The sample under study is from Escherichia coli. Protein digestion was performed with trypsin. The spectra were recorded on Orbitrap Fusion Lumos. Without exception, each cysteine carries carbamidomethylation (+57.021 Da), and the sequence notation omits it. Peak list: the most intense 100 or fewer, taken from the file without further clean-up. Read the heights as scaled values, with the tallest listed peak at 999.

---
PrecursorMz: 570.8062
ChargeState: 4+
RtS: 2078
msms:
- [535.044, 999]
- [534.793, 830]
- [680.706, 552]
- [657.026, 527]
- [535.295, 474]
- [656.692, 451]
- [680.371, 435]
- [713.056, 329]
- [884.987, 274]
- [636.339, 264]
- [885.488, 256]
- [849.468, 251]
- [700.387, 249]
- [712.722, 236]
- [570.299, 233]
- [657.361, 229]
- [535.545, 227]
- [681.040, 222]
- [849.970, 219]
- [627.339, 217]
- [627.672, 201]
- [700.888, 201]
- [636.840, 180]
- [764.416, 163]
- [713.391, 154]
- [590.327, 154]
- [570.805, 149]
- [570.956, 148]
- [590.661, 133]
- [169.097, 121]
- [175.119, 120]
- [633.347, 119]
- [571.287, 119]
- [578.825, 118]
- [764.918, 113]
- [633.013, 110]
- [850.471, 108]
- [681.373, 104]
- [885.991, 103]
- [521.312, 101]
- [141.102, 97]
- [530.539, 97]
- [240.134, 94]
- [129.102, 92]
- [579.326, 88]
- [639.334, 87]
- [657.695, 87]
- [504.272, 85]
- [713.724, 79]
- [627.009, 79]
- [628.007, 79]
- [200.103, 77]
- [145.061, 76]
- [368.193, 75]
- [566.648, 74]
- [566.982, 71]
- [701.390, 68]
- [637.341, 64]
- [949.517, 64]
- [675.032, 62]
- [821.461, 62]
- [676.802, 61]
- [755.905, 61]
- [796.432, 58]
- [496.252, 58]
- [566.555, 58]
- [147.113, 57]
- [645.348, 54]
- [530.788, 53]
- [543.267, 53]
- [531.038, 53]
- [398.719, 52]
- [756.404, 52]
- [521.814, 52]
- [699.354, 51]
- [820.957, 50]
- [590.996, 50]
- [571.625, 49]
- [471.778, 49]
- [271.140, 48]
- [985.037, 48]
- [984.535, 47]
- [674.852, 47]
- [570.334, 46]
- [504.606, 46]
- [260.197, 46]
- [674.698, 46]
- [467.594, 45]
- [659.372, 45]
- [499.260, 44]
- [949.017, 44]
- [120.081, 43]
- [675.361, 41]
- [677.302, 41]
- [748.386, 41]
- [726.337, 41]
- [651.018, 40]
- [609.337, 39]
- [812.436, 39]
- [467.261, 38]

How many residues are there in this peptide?
It has 22 residues.

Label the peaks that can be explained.
y1 +R (175.119) | y8^2 (471.778) | y9^2 +V (521.312) | y10^2 +D (578.825) | y11^2 +D (636.339) | y12^2 +K (700.387) | y12^3 (467.261) | y13^2 +Q (764.416) | y14^2 +L (820.957) | y15^2 +G (849.468) | y15^3 (566.648) | y16^2 +A (884.987) | y16^3 (590.327) | y17^2 +Q (949.017) | y17^3 (633.013) | y18^2 +A (984.535) | y18^3 (656.692) | y19^3 +A (680.371) | y20^3 +P (712.722) | y20^4 (534.793) | b2 +GS (145.061) | y4-NH3 (543.267) | y6-NH3 (699.354) | y7-NH3 (812.436) | y11-H2O^2 (627.339) | y13-NH3^2 (755.905) | p-NH3^4 (566.555) | p^4 (570.805) | int(PA-CO) (141.102) | int(PA) (169.097) | int(AQ) (200.103) | int(PAA) (240.134) | int(AAQ) (271.140) | int(PAAQ) (368.193) | int(PAAQAG) (496.252) | y12^3+i (467.594) | y9^2+i (521.814) | y20^4+i (535.044) | y20^4+2i (535.295) | y20^4+3i (535.545) | y15^3+i (566.982) | y10^2+i (579.326) | y16^3+i (590.661) | y16^3+2i (590.996) | y17^3+i (633.347) | y11^2+i (636.840) | y11^2+2i (637.341) | y18^3+i (657.026) | y18^3+2i (657.361) | y18^3+3i (657.695) | y19^3+i (680.706) | y19^3+2i (681.040) | y19^3+3i (681.373) | y12^2+i (700.888) | y12^2+2i (701.390) | y20^3+i (713.056) | y20^3+2i (713.391) | y20^3+3i (713.724) | y13-NH3^2+i (756.404) | y13^2+i (764.918) | y14^2+i (821.461) | y15^2+i (849.970) | y15^2+2i (850.471) | y16^2+i (885.488) | y16^2+2i (885.991) | y17^2+i (949.517) | y18^2+i (985.037)

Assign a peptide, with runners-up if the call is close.
GSPAAQAGLQKDDVIIGVNRDR, probability 0.99